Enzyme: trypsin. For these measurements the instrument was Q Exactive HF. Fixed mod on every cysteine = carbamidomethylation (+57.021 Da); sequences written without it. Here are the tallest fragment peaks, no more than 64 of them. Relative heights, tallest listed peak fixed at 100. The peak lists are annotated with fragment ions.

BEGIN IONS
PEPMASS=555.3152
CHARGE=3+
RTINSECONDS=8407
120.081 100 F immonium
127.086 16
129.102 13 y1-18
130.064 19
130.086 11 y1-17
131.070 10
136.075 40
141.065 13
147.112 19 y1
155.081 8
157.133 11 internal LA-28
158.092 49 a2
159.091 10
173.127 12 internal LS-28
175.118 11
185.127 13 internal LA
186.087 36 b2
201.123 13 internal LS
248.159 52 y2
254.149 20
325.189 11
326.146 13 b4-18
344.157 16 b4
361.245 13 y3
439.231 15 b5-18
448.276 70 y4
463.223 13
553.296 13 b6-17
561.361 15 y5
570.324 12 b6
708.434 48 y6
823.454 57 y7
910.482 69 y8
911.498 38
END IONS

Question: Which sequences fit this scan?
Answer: NAGTLLALSDFLSLTK
Chance of being right: 0.99

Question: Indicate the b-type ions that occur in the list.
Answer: b2, b4 and b6.

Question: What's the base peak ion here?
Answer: At m/z 120.081 the ion is F immonium, which denotes the immonium ion of phenylalanine.

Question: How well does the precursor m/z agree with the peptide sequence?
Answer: Expected m/z 555.3137; deviation +2.7 ppm.

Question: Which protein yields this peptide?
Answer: glycerophosphodiester phosphodiesterase (LOC100792750, I1M6K6), residues 467 to 482; number of other genes with the same peptide: 1.